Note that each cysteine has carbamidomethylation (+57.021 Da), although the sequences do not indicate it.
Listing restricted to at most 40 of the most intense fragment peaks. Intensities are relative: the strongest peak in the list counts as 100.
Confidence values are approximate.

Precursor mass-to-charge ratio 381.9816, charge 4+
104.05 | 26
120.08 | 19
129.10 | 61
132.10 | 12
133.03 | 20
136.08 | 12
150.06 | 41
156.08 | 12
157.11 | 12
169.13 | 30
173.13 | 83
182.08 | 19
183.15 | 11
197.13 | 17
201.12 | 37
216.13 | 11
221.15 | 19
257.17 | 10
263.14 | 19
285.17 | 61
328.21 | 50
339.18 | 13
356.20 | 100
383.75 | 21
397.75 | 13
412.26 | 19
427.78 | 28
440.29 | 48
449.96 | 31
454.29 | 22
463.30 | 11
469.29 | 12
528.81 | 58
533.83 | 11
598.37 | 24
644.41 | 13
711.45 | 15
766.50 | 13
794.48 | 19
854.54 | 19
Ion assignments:
  150.06 y1
  263.14 y2
  528.81 y9^2
  285.17 b2
  356.20 b3
  469.29 b4
  533.83 b9^2
  339.18 b3-NH3
  257.17 a2
  328.21 a3
  104.05 immonium M
Putative peptide: RQAIAERIKPVLM [99%]
Modifications: none; Elemental formula: C67H121N21O17S; Intensity explained: 37%; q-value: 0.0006; Protein: Elongation factor 2 (EEF2, P13639); Location: 144-156; Protein's organism: Homo sapiens; Specificity: one end was not made by the enzyme; Order taken from the database: R1-Q2, A5-K9, P10-V11

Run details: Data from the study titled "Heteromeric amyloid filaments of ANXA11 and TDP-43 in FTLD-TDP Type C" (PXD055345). Taxon: Homo sapiens. Digestion was done with chymotrypsin. Mass spectrometer Q Exactive Plus, fragmentation HCD.